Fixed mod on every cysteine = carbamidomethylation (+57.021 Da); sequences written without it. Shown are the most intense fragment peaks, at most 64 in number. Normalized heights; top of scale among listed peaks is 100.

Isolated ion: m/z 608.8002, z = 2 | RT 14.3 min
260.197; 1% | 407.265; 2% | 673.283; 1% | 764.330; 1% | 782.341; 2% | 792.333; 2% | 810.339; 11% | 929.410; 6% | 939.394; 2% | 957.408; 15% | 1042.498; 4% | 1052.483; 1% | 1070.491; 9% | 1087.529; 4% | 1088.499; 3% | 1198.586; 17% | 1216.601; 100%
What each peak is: 260.197: y2 | 407.265: y3 | 673.283: b5 | 782.341: a6 | 792.333: b6-H2O | 810.339: b6 | 929.410: a7 | 939.394: b7-H2O | 957.408: b7 | 1042.498: a8 | 1052.483: b8-H2O | 1070.491: b8 | 1216.601: precursor
Candidate sequences:
1. EEEREHFLK [99%]
Modifications: none
Explained intensity: 86%
Protein match: Ferritin (SAMN05444388_109126, A0A1M5S586)
Observed mass: 1215.586 Da
Residues whose order the peaks leave open: E1-E5

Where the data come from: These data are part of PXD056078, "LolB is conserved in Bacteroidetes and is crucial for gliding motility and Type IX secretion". The sample originates from Flavobacterium johnsoniae. The proteins underwent trypsin digestion. Acquisition was done on timsTOF Pro.